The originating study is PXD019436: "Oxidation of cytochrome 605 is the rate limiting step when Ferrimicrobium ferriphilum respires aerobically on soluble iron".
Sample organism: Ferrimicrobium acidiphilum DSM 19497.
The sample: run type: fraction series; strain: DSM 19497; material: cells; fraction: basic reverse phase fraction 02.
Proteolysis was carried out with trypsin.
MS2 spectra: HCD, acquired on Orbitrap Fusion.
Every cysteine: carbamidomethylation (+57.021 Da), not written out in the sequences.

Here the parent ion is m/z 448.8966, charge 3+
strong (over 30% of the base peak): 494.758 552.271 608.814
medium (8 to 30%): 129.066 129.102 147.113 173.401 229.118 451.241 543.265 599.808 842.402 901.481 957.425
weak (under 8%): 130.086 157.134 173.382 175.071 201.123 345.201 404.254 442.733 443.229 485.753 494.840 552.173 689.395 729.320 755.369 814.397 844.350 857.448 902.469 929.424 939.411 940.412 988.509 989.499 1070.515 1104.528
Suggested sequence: GALDSPDREGSLK [near certain, 99%]
Elemental formula: C55H93N17O22 | Theoretical neutral mass: 1343.6681 Da | Cleavages seen: 7 of 12 | Protein: Vitamin B12-dependent ribonucleotide reductase (nrdJ, A0A0D8FYV7) | Residues: 68-80 | Protein's organism: Ferrimicrobium acidiphilum | Measured neutral mass: 1343.668 Da | Residues the ladder does not order: G1-A2, P6-D7, R8-E9, G10-L12
Assigned peaks:
y1 147.113
y4 404.254
y6 689.395
y6²⁺ 345.201
y8 901.481
y8²⁺ 451.241
y9 988.509
y9²⁺ 494.758
y10²⁺ 552.271
y11²⁺ 608.814
b2 129.066
y1-H2O 129.102
y1-NH3 130.086
y8-NH3²⁺ 442.733
y9-H2O²⁺ 485.753
y10-H2O²⁺ 543.265
y11-H2O²⁺ 599.808
int SL 201.123
int LD 229.118